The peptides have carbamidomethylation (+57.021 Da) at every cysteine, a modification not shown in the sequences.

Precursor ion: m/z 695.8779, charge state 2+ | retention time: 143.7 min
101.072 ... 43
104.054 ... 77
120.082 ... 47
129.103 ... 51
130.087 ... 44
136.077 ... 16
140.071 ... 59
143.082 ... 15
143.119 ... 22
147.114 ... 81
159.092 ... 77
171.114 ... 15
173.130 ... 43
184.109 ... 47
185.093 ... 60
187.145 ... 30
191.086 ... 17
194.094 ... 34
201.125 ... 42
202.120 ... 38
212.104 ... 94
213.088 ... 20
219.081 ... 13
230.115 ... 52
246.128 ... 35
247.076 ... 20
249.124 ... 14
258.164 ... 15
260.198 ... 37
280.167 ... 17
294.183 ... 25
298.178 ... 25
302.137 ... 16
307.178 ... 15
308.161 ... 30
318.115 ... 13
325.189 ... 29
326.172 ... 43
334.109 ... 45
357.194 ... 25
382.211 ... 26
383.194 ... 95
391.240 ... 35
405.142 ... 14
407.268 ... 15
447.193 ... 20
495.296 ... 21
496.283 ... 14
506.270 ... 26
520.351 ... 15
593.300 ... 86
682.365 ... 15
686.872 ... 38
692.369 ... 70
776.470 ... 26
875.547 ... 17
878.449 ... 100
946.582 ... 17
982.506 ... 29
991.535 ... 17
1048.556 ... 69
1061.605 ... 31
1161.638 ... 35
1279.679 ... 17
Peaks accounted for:
y1 147.114
y2 260.198
y3 391.240
y4 506.270
y5 593.300
y6 692.369
y7 878.449
y8 991.535
y9 1048.556
y10 1161.638
b2 230.115
y1-H2O 129.103
y1-NH3 130.087
b2-H2O 212.104
b2-NH3 213.088
b3-H2O 325.189
b3-NH3 326.172
b4-H2O 382.211
b4-NH3 383.194
b5-H2O 495.296
b5-NH3 496.283
b6-NH3 682.365
b9-H2O 982.506
a1 101.072
a2 202.120
precursor-H2O 2+ 686.872
internal IG-CO 143.119
internal IG 171.114
internal DM-CO 219.081
internal DM 247.076
internal VSD 302.137
internal SDM 334.109
internal GLW 357.194
internal SDML 447.193
imm(M) 104.054
imm(W) 159.092
Candidate: QTIGLWVSDMLK
Estimated confidence: 99%
PTMs: none
Calculated monoisotopic mass: 1389.7326 Da
Precursor mass error: +6.2 ppm
Share of listed intensity explained: 67%
Bond coverage: 10 of 11
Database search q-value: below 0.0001
Protein's organism: Candida albicans
Observed mass: 1389.741 Da

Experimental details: Biological source: Candida albicans. Conditions of this sample: material: isolated mitochondria; extract: FASP trypsin digest. Digestion was done with trypsin. Measured on LTQ Orbitrap Elite (HCD).